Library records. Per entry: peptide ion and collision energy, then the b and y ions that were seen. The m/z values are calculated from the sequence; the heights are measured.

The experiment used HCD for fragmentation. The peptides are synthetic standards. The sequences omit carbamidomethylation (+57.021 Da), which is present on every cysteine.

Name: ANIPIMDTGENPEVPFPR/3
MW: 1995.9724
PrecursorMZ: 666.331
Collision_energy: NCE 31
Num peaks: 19
175.119 17 y1
186.087 98 b2
258.650 12 y4++
272.172 13 y2
299.171 17 b3
396.224 4 b4
419.240 7 y3
421.232 18 y7++
516.293 100 y4
615.361 33 y5
640.349 3 b6
744.404 11 y6
755.376 8 b7
841.457 51 y7
906.453 7 y16++
955.500 11 y8
1084.542 5 y9
1357.638 3 y12
1488.679 3 y13

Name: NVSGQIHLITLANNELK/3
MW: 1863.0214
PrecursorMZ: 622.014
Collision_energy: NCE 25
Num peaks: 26
147.113 1 y1
214.119 17 b2
260.197 1 y2
301.151 1 b3
344.685 1 y6++
368.690 1 b7++
401.227 1 y7++
425.233 1 b8++
481.775 1 b9++
503.282 1 y4
617.325 2 y5
633.364 2 y11++
688.362 5 y6
689.906 2 y12++
753.936 1 y13++
782.446 8 y14++
801.446 2 y7
802.923 1 b15++
825.962 100 y15++
849.458 1 b8
875.497 2 y16++
902.494 7 y8
962.542 1 b9
1015.578 4 y9
1128.662 2 y10
1265.721 2 y11

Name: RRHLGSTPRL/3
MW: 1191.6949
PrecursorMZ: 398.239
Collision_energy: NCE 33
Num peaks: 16
132.102 7 y1
157.108 12 b2++
225.638 8 b3++
313.210 9 b2
315.682 3 y6++
354.207 6 b6++
385.256 22 y3
404.730 45 b7++
440.754 8 y8++
453.257 4 b8++
486.303 10 y4
518.804 6 y9++
573.336 23 y5
630.357 100 y6
743.441 21 y7
880.500 8 y8

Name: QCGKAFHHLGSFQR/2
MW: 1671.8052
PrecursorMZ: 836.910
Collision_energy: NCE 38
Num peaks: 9
175.119 39 y1
491.254 23 y8++
594.299 34 y5
707.383 47 y6
844.442 100 y7
981.501 64 y8
1128.570 42 y9
1199.607 48 y10
1384.723 19 y12

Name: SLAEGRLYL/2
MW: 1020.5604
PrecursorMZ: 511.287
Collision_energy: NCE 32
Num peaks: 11
132.102 42 y1
201.123 14 b2
272.160 2 b3
295.165 70 y2
307.666 6 b6++
614.326 63 b6
621.372 12 y5
727.410 100 b7
750.414 14 y6
821.452 47 y7
890.473 16 b8

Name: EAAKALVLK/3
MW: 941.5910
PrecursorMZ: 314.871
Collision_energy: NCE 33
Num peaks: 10
147.113 100 y1
180.136 2 y3++
260.197 61 y2
336.244 2 y6++
342.208 4 b7++
359.265 24 y3
371.763 2 y7++
472.349 6 y4
543.386 16 y5
671.481 2 y6

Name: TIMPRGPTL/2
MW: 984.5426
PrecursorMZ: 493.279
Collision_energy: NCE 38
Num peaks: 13
132.102 6 y1
215.139 35 b2
233.150 1 y2
320.692 1 y6++
330.202 3 y3
387.224 2 y4
543.325 9 y5
640.378 85 y6
656.355 1 b6
753.408 6 b7
771.418 100 y7
854.455 1 b8
884.502 4 y8